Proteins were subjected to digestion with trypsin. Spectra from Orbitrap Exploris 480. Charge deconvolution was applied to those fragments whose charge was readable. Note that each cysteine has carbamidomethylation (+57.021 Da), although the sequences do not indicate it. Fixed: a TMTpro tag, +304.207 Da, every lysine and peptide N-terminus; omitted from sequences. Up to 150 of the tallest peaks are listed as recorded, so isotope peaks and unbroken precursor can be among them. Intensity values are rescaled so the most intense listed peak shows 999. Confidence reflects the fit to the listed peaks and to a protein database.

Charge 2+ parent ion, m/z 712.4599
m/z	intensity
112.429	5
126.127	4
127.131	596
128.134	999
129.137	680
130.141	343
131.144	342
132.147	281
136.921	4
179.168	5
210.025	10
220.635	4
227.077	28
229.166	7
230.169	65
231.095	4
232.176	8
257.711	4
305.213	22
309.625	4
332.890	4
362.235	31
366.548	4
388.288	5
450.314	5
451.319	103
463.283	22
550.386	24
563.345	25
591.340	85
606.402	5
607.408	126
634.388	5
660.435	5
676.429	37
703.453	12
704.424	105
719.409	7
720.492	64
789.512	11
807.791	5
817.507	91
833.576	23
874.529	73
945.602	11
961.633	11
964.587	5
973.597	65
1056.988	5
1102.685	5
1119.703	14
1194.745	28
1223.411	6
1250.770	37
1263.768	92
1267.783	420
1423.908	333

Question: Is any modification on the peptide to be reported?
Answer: Negative.

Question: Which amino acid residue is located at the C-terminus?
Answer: K (lysine).

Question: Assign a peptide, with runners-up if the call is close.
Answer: GTQLLGVK
Confidence in the match: 0.99

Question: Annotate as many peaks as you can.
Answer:
451.319	y1
550.386	y2
607.408	y3
720.492	y4
833.576	y5
961.633	y6
362.235	b1
463.283	b2
591.340	b3
704.424	b4
817.507	b5
874.529	b6
973.597	b7
563.345	a3
676.429	a4
789.512	a5
945.602	a7
703.453	precursor-H2O^2
1423.908	precursor
305.213	whole tag
126.127	reporter ion
127.131	reporter ion
128.134	reporter ion
129.137	reporter ion
130.141	reporter ion
131.144	reporter ion
132.147	reporter ion